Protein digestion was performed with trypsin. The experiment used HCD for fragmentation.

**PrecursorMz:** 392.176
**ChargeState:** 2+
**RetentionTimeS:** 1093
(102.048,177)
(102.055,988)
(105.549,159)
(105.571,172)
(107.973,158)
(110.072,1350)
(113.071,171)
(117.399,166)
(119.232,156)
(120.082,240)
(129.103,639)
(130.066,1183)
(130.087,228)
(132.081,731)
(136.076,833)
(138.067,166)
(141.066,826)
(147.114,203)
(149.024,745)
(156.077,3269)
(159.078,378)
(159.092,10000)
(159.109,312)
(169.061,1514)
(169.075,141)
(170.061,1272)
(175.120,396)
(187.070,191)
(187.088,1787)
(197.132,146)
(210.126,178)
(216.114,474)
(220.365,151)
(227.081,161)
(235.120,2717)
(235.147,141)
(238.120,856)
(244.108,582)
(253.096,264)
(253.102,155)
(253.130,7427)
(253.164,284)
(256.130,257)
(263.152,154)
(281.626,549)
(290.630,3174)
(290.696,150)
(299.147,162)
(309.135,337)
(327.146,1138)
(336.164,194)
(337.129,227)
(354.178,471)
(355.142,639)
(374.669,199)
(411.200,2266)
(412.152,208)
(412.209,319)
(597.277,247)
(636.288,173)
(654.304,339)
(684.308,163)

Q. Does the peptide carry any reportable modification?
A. Nope.

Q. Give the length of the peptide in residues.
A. The peptide is 7 residues long.

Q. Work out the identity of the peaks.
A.
156.077	y1 +H
253.130	y2 +P
354.178	y3 +T
411.200	y4 +G
597.277	y5 +W
299.147	y5++
654.304	y6 +G
187.070	b2 +EG
138.067	y1-H2O
235.120	y2-H2O
336.164	y3-H2O
636.288	y6-H2O
169.061	b2-H2O
355.142	b3-H2O
102.055	a1
159.078	a2
216.114	GW-CO internal
238.120	GTP-H2O internal
244.108	GW internal
256.130	GTP internal
110.072	Imm-H
159.092	Imm-W

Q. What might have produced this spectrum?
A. EGWGTPH
Confidence: high, 99%